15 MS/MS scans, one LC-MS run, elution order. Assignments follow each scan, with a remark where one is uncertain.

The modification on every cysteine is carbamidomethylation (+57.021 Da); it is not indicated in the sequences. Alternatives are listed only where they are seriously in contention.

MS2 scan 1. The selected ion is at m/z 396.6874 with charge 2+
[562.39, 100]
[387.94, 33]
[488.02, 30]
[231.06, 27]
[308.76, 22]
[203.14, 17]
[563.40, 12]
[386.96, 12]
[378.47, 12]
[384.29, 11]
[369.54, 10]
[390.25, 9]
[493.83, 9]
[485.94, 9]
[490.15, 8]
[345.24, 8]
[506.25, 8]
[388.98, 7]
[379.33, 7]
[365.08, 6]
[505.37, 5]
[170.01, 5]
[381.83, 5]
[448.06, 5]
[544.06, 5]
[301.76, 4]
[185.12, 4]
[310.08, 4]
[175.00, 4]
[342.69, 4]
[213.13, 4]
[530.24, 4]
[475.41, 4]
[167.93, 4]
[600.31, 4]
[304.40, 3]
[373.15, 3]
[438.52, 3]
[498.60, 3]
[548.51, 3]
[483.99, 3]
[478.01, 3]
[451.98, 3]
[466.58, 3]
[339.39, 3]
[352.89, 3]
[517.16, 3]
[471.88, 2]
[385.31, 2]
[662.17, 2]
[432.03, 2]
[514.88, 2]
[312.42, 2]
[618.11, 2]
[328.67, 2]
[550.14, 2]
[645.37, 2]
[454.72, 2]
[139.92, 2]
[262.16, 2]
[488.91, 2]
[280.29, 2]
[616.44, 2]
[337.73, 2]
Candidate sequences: none found

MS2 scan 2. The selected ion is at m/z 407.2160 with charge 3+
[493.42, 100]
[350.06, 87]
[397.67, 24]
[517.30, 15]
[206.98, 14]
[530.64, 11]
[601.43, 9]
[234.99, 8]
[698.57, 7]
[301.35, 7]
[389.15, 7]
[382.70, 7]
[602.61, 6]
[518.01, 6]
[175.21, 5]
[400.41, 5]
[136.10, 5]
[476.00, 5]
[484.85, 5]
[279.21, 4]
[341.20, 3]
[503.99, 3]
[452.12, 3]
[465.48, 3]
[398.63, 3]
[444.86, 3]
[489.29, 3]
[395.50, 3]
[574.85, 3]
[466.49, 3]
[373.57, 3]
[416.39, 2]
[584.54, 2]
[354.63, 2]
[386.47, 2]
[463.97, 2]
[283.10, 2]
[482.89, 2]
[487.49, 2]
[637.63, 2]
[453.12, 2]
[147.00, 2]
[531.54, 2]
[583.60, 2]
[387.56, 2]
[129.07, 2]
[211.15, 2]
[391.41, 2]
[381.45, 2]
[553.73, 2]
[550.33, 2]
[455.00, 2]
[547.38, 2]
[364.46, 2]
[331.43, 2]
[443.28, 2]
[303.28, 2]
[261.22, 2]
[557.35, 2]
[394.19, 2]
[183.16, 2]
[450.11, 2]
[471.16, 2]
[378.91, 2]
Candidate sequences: {"AYGEKNPELAK": "65%"}
Labelled peaks:
[493.42, 100] [y9(2+)]
[350.06, 87] [n/a]
[397.67, 24] [n/a]
[517.30, 15] [n/a]
[206.98, 14] [a2]
[530.64, 11] [n/a]
[601.43, 9] [n/a]
[234.99, 8] [b2]
[698.57, 7] [n/a]
[301.35, 7] [n/a]
[389.15, 7] [n/a]
[382.70, 7] [n/a]
[602.61, 6] [n/a]
[518.01, 6] [n/a]
[175.21, 5] [n/a]
[400.41, 5] [y7(2+)]
[136.10, 5] [immonium Y]
[476.00, 5] [n/a]
[484.85, 5] [n/a]
[279.21, 4] [y5(2+)]
[341.20, 3] [n/a]
[503.99, 3] [n/a]
[452.12, 3] [n/a]
[465.48, 3] [n/a]
[398.63, 3] [n/a]
[444.86, 3] [n/a]
[489.29, 3] [n/a]
[395.50, 3] [n/a]
[574.85, 3] [y10(2+)]
[466.49, 3] [n/a]
[373.57, 3] [n/a]
[416.39, 2] [n/a]
[584.54, 2] [n/a]
[354.63, 2] [n/a]
[386.47, 2] [n/a]
[463.97, 2] [n/a]
[283.10, 2] [n/a]
[482.89, 2] [n/a]
[487.49, 2] [n/a]
[637.63, 2] [n/a]
[453.12, 2] [n/a]
[147.00, 2] [n/a]
[531.54, 2] [n/a]
[583.60, 2] [n/a]
[387.56, 2] [n/a]
[129.07, 2] [n/a]
[211.15, 2] [n/a]
[391.41, 2] [n/a]
[381.45, 2] [n/a]
[553.73, 2] [n/a]
[550.33, 2] [n/a]
[455.00, 2] [n/a]
[547.38, 2] [n/a]
[364.46, 2] [n/a]
[331.43, 2] [n/a]
[443.28, 2] [n/a]
[303.28, 2] [n/a]
[261.22, 2] [n/a]
[557.35, 2] [n/a]
[394.19, 2] [n/a]
[183.16, 2] [n/a]
[450.11, 2] [n/a]
[471.16, 2] [n/a]
[378.91, 2] [n/a]

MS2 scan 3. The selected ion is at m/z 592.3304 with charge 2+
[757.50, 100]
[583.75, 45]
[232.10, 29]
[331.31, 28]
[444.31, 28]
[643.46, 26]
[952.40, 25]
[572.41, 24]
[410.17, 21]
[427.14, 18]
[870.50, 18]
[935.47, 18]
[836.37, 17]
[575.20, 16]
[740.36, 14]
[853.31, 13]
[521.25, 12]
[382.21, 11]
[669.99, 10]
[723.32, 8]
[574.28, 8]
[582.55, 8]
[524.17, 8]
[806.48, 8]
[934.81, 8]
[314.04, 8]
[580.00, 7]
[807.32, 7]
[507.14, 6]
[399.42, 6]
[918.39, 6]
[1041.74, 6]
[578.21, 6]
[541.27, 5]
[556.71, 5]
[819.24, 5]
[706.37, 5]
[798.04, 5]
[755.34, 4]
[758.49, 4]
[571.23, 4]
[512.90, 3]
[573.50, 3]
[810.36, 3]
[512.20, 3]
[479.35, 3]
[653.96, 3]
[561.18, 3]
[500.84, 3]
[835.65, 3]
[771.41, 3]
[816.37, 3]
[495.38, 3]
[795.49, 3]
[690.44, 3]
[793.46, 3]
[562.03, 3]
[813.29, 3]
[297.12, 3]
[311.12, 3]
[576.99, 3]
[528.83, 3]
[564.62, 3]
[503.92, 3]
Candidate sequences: not identified

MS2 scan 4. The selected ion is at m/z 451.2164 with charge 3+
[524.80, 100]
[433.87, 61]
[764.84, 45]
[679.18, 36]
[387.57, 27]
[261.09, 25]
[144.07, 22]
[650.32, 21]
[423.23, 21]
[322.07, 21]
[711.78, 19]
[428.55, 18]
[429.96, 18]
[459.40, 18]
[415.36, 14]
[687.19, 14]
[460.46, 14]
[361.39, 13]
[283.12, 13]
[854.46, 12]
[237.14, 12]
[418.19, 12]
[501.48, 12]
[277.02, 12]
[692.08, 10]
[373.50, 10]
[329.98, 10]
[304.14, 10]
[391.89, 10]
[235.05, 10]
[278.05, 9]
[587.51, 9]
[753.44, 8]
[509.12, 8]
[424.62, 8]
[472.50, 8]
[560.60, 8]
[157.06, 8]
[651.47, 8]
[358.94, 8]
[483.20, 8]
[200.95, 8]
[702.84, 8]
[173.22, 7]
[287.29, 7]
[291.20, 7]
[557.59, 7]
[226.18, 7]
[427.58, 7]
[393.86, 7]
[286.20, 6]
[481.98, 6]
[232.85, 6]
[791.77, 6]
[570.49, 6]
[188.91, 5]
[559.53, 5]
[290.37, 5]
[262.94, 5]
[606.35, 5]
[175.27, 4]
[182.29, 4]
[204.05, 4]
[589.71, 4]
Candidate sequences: none found

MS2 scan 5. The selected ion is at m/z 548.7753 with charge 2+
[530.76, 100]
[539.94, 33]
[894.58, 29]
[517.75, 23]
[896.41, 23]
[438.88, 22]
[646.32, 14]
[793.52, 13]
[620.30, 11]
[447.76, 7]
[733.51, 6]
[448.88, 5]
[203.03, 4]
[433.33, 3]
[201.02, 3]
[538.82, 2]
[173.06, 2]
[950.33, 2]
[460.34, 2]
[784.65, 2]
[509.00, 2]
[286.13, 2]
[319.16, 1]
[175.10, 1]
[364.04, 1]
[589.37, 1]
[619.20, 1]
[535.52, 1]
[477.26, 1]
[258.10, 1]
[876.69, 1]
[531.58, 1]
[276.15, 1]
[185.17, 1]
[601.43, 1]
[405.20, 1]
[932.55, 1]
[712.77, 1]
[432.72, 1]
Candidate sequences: {"TTTFGEALEK": "90%"}
Calculated monoisotopic mass: 1095.5448 Da
Mass error: -8.0 ppm
Bonds covered: 4 of 9
Labelled peaks:
[530.76, 100] [n/a]
[539.94, 33] [precursor-H2O(2+)]
[894.58, 29] [y8]
[517.75, 23] [n/a]
[896.41, 23] [n/a]
[438.88, 22] [y8-H2O(2+)]
[646.32, 14] [y6]
[793.52, 13] [y7]
[620.30, 11] [b6-NH3]
[447.76, 7] [y8(2+)]
[733.51, 6] [n/a]
[448.88, 5] [n/a]
[203.03, 4] [b2]
[433.33, 3] [b4-H2O]
[201.02, 3] [n/a]
[538.82, 2] [n/a]
[173.06, 2] [n/a]
[950.33, 2] [b9]
[460.34, 2] [n/a]
[784.65, 2] [n/a]
[509.00, 2] [n/a]
[286.13, 2] [n/a]
[319.16, 1] [n/a]
[175.10, 1] [n/a]
[364.04, 1] [n/a]
[589.37, 1] [n/a]
[619.20, 1] [n/a]
[535.52, 1] [n/a]
[477.26, 1] [n/a]
[258.10, 1] [n/a]
[876.69, 1] [n/a]
[531.58, 1] [n/a]
[276.15, 1] [n/a]
[185.17, 1] [n/a]
[601.43, 1] [n/a]
[405.20, 1] [n/a]
[932.55, 1] [n/a]
[712.77, 1] [n/a]
[432.72, 1] [n/a]

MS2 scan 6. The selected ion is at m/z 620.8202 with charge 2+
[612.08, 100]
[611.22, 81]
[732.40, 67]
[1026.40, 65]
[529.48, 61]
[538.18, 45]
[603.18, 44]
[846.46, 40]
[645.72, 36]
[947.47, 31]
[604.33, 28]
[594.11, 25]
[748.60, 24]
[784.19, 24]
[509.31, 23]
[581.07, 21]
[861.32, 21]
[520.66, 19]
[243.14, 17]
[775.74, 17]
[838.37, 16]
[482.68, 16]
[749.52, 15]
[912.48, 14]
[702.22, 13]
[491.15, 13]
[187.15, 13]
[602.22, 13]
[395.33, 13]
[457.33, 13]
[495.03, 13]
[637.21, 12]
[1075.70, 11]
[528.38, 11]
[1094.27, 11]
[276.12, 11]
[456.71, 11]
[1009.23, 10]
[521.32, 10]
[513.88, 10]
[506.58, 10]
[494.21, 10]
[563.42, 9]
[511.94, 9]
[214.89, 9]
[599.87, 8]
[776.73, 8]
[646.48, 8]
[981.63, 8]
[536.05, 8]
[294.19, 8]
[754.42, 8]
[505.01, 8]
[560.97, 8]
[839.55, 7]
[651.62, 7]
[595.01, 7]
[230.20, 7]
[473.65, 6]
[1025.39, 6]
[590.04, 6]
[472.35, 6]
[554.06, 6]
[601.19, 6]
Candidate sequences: {"ITEKMEKSM(ox)K": "30%"}
Labelled peaks:
[612.08, 100] [precursor-H2O(2+)]
[611.22, 81] [n/a]
[732.40, 67] [b6]
[1026.40, 65] [y8]
[529.48, 61] [n/a]
[538.18, 45] [n/a]
[603.18, 44] [b5]
[846.46, 40] [n/a]
[645.72, 36] [n/a]
[947.47, 31] [b8]
[604.33, 28] [n/a]
[594.11, 25] [n/a]
[748.60, 24] [n/a]
[784.19, 24] [n/a]
[509.31, 23] [y4]
[581.07, 21] [n/a]
[861.32, 21] [n/a]
[520.66, 19] [n/a]
[243.14, 17] [n/a]
[775.74, 17] [n/a]
[838.37, 16] [n/a]
[482.68, 16] [n/a]
[749.52, 15] [n/a]
[912.48, 14] [n/a]
[702.22, 13] [n/a]
[491.15, 13] [n/a]
[187.15, 13] [a2]
[602.22, 13] [n/a]
[395.33, 13] [n/a]
[457.33, 13] [n/a]
[495.03, 13] [n/a]
[637.21, 12] [n/a]
[1075.70, 11] [n/a]
[528.38, 11] [n/a]
[1094.27, 11] [n/a]
[276.12, 11] [y2-H2O]
[456.71, 11] [n/a]
[1009.23, 10] [n/a]
[521.32, 10] [n/a]
[513.88, 10] [y8(2+)]
[506.58, 10] [n/a]
[494.21, 10] [n/a]
[563.42, 9] [n/a]
[511.94, 9] [n/a]
[214.89, 9] [b2]
[599.87, 8] [n/a]
[776.73, 8] [n/a]
[646.48, 8] [n/a]
[981.63, 8] [n/a]
[536.05, 8] [n/a]
[294.19, 8] [y2]
[754.42, 8] [n/a]
[505.01, 8] [n/a]
[560.97, 8] [n/a]
[839.55, 7] [n/a]
[651.62, 7] [n/a]
[595.01, 7] [n/a]
[230.20, 7] [n/a]
[473.65, 6] [n/a]
[1025.39, 6] [n/a]
[590.04, 6] [n/a]
[472.35, 6] [b4]
[554.06, 6] [n/a]
[601.19, 6] [n/a]

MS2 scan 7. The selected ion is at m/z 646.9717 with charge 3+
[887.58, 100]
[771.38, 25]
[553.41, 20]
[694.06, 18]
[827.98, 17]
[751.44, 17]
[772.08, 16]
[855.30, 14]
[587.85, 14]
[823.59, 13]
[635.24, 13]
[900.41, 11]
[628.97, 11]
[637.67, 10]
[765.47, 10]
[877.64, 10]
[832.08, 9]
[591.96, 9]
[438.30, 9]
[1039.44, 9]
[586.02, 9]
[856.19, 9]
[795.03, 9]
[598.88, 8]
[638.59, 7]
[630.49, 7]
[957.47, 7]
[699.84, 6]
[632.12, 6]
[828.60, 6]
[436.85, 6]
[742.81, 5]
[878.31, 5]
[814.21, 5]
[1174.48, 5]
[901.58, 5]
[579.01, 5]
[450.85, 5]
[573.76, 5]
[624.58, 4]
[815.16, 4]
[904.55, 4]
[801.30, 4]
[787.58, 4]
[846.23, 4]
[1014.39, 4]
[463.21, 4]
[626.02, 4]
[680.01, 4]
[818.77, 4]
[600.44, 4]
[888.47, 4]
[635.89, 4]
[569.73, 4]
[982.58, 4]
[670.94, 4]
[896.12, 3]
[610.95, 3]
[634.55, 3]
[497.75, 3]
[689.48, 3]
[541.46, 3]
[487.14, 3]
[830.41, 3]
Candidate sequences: {"M(ox)EVFGPYAQTFVDQYK": "35%"}
Labelled peaks:
[887.58, 100] [y15-H2O(2+)]
[771.38, 25] [n/a]
[553.41, 20] [y4]
[694.06, 18] [b12(2+)]
[827.98, 17] [n/a]
[751.44, 17] [b13(2+)]
[772.08, 16] [n/a]
[855.30, 14] [n/a]
[587.85, 14] [n/a]
[823.59, 13] [n/a]
[635.24, 13] [y5-NH3 or b11-H2O(2+)]
[900.41, 11] [y7]
[628.97, 11] [n/a]
[637.67, 10] [n/a]
[765.47, 10] [n/a]
[877.64, 10] [n/a]
[832.08, 9] [y14(2+)]
[591.96, 9] [n/a]
[438.30, 9] [y3]
[1039.44, 9] [b9]
[586.02, 9] [n/a]
[856.19, 9] [n/a]
[795.03, 9] [n/a]
[598.88, 8] [n/a]
[638.59, 7] [n/a]
[630.49, 7] [n/a]
[957.47, 7] [n/a]
[699.84, 6] [n/a]
[632.12, 6] [n/a]
[828.60, 6] [n/a]
[436.85, 6] [n/a]
[742.81, 5] [n/a]
[878.31, 5] [n/a]
[814.21, 5] [n/a]
[1174.48, 5] [n/a]
[901.58, 5] [y7 M+1]
[579.01, 5] [n/a]
[450.85, 5] [n/a]
[573.76, 5] [n/a]
[624.58, 4] [n/a]
[815.16, 4] [n/a]
[904.55, 4] [n/a]
[801.30, 4] [n/a]
[787.58, 4] [n/a]
[846.23, 4] [n/a]
[1014.39, 4] [n/a]
[463.21, 4] [n/a]
[626.02, 4] [n/a]
[680.01, 4] [n/a]
[818.77, 4] [n/a]
[600.44, 4] [n/a]
[888.47, 4] [n/a]
[635.89, 4] [n/a]
[569.73, 4] [n/a]
[982.58, 4] [n/a]
[670.94, 4] [n/a]
[896.12, 3] [n/a]
[610.95, 3] [n/a]
[634.55, 3] [n/a]
[497.75, 3] [n/a]
[689.48, 3] [n/a]
[541.46, 3] [n/a]
[487.14, 3] [n/a]
[830.41, 3] [n/a]

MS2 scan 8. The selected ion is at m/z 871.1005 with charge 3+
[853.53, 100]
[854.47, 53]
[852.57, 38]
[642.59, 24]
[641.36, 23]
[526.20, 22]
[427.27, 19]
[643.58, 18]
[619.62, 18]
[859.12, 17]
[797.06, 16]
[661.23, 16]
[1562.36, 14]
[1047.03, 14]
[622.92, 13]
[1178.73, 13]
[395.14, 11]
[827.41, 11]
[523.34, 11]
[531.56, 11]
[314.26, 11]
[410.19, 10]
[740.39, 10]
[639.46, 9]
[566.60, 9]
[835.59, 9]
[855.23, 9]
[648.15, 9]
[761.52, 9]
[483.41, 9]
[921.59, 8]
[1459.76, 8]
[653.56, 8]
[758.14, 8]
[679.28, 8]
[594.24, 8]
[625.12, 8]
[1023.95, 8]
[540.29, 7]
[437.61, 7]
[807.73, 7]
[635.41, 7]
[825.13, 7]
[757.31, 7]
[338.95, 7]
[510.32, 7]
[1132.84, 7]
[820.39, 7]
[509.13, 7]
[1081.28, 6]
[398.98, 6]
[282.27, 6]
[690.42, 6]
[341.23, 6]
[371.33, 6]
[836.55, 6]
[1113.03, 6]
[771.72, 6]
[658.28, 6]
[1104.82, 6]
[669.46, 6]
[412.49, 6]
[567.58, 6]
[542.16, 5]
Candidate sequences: unidentified

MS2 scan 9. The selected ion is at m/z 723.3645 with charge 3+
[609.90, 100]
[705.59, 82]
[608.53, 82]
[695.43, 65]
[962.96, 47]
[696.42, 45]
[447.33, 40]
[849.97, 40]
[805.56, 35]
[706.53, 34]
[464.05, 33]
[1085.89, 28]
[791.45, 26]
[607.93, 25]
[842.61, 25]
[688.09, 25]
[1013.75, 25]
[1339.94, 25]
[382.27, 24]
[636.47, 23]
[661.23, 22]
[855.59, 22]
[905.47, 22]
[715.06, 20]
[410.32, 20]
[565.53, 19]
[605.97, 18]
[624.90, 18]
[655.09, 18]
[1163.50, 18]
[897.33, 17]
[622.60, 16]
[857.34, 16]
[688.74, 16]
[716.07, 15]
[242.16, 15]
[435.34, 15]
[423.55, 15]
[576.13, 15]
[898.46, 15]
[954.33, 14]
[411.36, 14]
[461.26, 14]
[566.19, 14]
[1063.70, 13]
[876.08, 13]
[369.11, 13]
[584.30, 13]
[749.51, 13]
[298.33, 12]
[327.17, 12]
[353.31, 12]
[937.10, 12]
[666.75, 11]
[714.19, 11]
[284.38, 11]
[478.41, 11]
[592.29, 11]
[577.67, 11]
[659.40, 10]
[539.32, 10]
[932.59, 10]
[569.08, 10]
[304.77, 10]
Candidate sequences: unknown

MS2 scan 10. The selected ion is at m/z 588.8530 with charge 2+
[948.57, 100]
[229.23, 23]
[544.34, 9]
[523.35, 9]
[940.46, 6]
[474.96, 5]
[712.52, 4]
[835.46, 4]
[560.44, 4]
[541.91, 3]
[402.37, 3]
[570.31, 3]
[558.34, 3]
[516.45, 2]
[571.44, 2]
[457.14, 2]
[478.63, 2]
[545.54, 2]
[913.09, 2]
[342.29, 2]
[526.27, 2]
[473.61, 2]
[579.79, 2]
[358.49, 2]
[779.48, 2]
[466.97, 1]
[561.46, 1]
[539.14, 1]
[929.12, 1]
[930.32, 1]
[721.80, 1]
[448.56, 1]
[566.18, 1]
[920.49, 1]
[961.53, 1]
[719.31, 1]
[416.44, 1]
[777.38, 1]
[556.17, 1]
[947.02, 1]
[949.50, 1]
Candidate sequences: unknown

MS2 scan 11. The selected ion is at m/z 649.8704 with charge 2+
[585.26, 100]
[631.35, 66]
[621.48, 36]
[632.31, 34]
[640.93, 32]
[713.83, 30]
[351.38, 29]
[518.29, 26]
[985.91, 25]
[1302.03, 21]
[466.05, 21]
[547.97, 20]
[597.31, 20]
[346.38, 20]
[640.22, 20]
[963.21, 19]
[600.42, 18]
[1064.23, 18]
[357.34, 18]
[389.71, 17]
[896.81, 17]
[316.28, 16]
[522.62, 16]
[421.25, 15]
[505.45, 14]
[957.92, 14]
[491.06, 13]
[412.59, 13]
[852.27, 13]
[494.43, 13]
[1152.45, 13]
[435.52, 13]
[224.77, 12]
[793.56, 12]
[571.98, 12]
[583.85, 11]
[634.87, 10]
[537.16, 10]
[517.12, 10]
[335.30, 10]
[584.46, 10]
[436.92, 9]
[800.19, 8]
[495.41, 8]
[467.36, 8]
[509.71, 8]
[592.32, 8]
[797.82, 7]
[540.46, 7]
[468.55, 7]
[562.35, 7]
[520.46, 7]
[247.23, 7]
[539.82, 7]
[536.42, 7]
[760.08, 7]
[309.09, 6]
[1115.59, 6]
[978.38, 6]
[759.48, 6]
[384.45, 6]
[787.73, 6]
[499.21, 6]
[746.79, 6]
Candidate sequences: no peptide assigned

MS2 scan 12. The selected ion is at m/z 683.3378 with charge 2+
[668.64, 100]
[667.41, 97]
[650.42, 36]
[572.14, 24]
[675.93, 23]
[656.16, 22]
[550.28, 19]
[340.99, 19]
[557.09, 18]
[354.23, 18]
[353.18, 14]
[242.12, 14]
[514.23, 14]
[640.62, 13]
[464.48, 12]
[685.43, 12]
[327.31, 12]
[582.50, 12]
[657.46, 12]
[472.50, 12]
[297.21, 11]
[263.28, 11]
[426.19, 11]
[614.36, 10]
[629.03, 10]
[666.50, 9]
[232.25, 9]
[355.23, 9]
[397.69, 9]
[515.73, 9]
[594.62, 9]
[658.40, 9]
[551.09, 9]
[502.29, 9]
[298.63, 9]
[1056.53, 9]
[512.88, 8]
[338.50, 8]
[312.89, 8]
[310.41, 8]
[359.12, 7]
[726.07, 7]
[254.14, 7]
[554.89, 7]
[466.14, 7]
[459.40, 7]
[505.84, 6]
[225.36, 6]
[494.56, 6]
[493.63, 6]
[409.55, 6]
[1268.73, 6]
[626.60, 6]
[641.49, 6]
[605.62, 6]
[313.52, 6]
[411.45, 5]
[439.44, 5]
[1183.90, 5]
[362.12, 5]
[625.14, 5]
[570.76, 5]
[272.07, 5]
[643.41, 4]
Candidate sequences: no peptide assigned

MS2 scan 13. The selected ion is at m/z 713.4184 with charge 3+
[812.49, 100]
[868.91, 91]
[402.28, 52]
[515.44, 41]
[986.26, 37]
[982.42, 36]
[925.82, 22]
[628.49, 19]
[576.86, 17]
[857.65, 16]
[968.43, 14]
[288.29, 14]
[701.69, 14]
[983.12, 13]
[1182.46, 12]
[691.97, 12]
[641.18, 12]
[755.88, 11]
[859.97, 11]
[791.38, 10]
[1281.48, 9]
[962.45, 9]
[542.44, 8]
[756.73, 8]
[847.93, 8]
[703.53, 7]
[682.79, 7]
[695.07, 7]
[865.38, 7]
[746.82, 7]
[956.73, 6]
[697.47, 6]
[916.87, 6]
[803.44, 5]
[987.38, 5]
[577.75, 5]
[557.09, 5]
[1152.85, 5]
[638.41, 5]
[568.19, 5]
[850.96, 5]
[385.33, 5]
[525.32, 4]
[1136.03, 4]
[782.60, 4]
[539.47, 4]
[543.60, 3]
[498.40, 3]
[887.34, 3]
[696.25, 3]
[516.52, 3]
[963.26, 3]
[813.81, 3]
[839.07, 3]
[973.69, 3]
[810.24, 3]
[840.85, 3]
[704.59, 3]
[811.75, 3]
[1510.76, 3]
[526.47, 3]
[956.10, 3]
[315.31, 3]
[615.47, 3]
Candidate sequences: {"LGHGKPVGYGSVKIKVEEIK": "45%"}
Labelled peaks:
[812.49, 100] [n/a]
[868.91, 91] [n/a]
[402.28, 52] [n/a]
[515.44, 41] [n/a]
[986.26, 37] [y8]
[982.42, 36] [n/a]
[925.82, 22] [n/a]
[628.49, 19] [n/a]
[576.86, 17] [b12(2+)]
[857.65, 16] [n/a]
[968.43, 14] [n/a]
[288.29, 14] [n/a]
[701.69, 14] [n/a]
[983.12, 13] [n/a]
[1182.46, 12] [n/a]
[691.97, 12] [n/a]
[641.18, 12] [b13(2+)]
[755.88, 11] [n/a]
[859.97, 11] [n/a]
[791.38, 10] [n/a]
[1281.48, 9] [n/a]
[962.45, 9] [n/a]
[542.44, 8] [n/a]
[756.73, 8] [n/a]
[847.93, 8] [n/a]
[703.53, 7] [n/a]
[682.79, 7] [n/a]
[695.07, 7] [n/a]
[865.38, 7] [n/a]
[746.82, 7] [n/a]
[956.73, 6] [n/a]
[697.47, 6] [n/a]
[916.87, 6] [n/a]
[803.44, 5] [n/a]
[987.38, 5] [y8 M+1]
[577.75, 5] [n/a]
[557.09, 5] [n/a]
[1152.85, 5] [n/a]
[638.41, 5] [n/a]
[568.19, 5] [n/a]
[850.96, 5] [n/a]
[385.33, 5] [n/a]
[525.32, 4] [n/a]
[1136.03, 4] [n/a]
[782.60, 4] [n/a]
[539.47, 4] [n/a]
[543.60, 3] [n/a]
[498.40, 3] [n/a]
[887.34, 3] [n/a]
[696.25, 3] [n/a]
[516.52, 3] [n/a]
[963.26, 3] [n/a]
[813.81, 3] [n/a]
[839.07, 3] [n/a]
[973.69, 3] [n/a]
[810.24, 3] [n/a]
[840.85, 3] [n/a]
[704.59, 3] [n/a]
[811.75, 3] [n/a]
[1510.76, 3] [n/a]
[526.47, 3] [n/a]
[956.10, 3] [n/a]
[315.31, 3] [n/a]
[615.47, 3] [y11(2+)]

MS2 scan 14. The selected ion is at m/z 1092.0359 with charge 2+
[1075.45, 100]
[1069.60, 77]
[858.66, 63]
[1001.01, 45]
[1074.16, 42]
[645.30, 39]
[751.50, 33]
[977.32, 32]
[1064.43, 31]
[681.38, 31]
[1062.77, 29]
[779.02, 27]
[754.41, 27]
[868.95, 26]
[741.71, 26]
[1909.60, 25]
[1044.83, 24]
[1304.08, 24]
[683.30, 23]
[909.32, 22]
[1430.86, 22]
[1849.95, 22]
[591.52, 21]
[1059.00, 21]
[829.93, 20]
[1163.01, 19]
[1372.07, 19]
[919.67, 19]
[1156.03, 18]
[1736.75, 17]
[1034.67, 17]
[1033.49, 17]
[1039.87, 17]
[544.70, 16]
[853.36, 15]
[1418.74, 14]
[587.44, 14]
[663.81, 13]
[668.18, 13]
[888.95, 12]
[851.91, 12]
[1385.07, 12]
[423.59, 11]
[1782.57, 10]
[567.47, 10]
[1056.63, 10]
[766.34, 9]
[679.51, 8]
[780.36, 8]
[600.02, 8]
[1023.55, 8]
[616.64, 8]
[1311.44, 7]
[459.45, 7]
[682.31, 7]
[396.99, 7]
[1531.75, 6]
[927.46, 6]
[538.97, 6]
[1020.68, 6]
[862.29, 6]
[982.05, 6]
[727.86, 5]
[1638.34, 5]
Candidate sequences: no reliable match

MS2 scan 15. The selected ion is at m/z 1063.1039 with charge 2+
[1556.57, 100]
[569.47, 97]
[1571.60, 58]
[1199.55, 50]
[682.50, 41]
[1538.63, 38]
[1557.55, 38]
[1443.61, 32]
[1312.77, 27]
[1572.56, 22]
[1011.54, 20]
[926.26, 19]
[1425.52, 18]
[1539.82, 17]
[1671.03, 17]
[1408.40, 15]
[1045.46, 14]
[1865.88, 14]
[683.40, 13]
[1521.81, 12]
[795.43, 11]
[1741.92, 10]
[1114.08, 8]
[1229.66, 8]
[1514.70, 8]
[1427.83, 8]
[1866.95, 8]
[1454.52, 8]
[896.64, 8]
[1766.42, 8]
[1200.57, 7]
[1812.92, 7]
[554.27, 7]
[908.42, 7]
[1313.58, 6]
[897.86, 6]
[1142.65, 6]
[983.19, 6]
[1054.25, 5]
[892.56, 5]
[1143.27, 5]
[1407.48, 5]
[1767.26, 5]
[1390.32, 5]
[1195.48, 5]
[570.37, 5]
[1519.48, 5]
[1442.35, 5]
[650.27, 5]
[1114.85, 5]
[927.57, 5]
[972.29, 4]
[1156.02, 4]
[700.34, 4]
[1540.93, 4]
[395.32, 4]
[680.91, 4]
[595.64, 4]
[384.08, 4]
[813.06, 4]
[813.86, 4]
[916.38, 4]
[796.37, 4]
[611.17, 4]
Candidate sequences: no reliable match

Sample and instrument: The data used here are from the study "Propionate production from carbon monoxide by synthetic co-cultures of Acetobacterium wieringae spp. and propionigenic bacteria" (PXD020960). Species in the dataset: Acetobacterium wieringae and Anaerotignum neopropionicum DSM 3847. Sample details: strain: Acetobacterium wieringae strain JM + Anaerotignum neopropionicum DSM 3847; material: cell pellet; treatment: carbon monoxide with 20 mM acetate; medium: basal medium with 1 mM formate, 0.1 g/L yeast extract, 20 mM acetate, CO/N2/CO2 (50:30:20) headspace; time: day 15; extract: SDS lysate, in-gel trypsin digest; fraction: gel slice 1. Protease used: trypsin. MS instrument: LTQ Orbitrap | fragmentation: CID. Fragments were measured at unit resolution, so match them within 0.5 m/z.